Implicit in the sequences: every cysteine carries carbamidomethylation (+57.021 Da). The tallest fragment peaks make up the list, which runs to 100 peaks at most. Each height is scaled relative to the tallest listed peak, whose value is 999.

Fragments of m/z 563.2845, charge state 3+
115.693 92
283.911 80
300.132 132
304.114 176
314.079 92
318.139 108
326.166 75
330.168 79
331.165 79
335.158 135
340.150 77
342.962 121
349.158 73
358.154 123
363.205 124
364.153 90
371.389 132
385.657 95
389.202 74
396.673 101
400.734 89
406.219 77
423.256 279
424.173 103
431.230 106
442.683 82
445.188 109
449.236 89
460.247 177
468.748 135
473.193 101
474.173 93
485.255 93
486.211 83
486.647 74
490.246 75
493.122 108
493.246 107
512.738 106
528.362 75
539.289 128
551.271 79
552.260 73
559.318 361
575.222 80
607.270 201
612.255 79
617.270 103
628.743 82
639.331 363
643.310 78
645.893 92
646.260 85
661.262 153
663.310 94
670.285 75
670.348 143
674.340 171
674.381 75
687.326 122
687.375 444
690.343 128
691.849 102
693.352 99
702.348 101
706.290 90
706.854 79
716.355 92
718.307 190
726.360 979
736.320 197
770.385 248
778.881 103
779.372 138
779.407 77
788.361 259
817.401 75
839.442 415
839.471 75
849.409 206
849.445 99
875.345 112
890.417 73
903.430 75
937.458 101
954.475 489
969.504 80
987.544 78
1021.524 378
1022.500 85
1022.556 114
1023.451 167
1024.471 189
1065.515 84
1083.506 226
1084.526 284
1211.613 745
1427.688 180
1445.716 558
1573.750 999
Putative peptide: LESFKEDLSTDIYK
Conf.: very high
Chemical formula: C76H118N16O27; Matched intensity: 33%; Bond coverage: 9 of 13; Neutral mass: 1686.832 Da; Order not shown by the fragments: L1-E2, T10-D11, I12-K14
What each peak is: y6 726.36 | y10 1211.61 | y12 1445.72 | y8 954.48 | y7 839.44 | y5 639.33 | y3 423.26 | y9 1083.51 | b7 849.41 | y12-H2O 1427.69 | internal STD 304.11 | y13-NH3(2+) 779.37 | internal EDLS 445.19 | y13-H2O(2+) 778.88 | y8-NH3 937.46 | b6-H2O 716.36 | y9-H2O 1065.52 | b3 330.17

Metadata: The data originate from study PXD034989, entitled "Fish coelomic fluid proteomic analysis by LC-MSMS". Proteins were cut into peptides with trypsin. Instrument = timsTOF Pro.